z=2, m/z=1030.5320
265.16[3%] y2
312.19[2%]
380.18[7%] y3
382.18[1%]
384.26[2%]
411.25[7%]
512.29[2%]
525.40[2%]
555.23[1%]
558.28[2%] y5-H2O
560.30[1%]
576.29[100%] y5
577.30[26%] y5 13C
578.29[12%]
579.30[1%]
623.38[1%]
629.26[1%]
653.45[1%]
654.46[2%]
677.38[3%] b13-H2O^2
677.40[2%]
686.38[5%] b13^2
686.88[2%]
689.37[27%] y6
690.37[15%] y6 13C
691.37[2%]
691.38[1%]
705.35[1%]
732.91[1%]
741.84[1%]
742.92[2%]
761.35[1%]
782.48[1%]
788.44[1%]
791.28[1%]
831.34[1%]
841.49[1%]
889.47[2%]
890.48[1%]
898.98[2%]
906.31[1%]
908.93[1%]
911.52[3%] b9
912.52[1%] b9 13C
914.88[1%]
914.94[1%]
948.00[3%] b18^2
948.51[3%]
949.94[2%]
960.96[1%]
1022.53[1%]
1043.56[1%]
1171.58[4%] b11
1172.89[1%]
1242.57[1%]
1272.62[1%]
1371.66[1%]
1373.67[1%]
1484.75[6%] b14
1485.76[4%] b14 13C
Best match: VILAKGAEEMETVIPVDVM[Oxidation]
Confidence: secure, 99%
Error: -4.2 ppm
Explained intensity: 72%
Bonds covered: 7 of 18
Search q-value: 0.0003
Protein match: Parkinson disease protein 7 (PARK7, Q99497)
Position in protein: 8-26
Precursor neutral mass: 2059.049 Da
Specificity: one end was not made by the enzyme
Order taken from the database: V1-E9, M10-E11, T12-V13, P15-V16

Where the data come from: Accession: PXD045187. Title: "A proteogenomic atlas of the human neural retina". Sample from Homo sapiens. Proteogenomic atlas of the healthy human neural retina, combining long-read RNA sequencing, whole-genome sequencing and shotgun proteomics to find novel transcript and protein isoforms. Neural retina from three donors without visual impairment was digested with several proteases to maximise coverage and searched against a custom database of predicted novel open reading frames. The sample: material: neural retina; clinical group: healthy (no visual impairment). Enzyme: chymotrypsin. Run on timsTOF Pro 2. Expect fragment mass errors of up to 0.5 m/z.